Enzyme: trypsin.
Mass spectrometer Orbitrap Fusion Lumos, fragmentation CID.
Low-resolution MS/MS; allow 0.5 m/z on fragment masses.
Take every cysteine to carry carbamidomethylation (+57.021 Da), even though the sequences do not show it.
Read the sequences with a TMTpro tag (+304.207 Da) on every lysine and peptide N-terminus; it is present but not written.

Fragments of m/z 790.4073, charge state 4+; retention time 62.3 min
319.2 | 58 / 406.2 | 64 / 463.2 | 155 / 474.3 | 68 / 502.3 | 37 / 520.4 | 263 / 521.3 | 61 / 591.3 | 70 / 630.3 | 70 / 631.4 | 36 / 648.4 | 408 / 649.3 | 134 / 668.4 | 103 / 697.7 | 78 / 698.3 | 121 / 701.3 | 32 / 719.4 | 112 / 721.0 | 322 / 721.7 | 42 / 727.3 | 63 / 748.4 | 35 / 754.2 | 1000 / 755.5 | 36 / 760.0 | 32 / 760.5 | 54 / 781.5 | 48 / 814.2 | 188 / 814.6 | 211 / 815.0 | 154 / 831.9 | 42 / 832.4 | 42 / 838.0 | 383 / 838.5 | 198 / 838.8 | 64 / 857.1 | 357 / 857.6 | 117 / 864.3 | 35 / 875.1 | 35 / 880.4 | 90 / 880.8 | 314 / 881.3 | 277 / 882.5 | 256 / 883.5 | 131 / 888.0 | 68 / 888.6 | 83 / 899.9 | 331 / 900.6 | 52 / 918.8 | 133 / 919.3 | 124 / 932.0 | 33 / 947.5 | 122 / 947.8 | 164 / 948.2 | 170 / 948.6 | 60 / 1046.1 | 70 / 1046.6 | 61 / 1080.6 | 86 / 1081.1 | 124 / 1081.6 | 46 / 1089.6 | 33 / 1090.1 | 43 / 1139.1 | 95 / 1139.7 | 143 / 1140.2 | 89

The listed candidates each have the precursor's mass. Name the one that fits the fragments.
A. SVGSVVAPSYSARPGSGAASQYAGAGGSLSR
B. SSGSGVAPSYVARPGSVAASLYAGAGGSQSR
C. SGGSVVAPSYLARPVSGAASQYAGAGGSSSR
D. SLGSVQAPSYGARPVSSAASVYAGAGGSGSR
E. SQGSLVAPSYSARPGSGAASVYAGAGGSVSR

The answer is SLGSVQAPSYGARPVSSAASVYAGAGGSGSR, option D. Ion types: b and y; matched: 5 for A, 9 for B, 4 for C, 17 for D and 7 for E.

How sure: 99%
Explained peaks:
  319.2 y(3)
  406.2 y(4)
  463.2 y(5)
  520.4 y(6)
  591.3 y(7)
  648.4 y(8)
  719.4 y(9)
  1139.7 y(13)
  748.4 b(5)
  947.8 b(7)
  838.5 b(14)^2
  888.0 b(15)^2
  1046.1 b(19)^2
  1089.6 b(20)^2
  1139.1 b(21)^2
  502.3 y(6)-18
  630.3 y(8)-18
  701.3 y(9)-18
  1080.6 b(20)-18^2
  521.3 y(6) M+1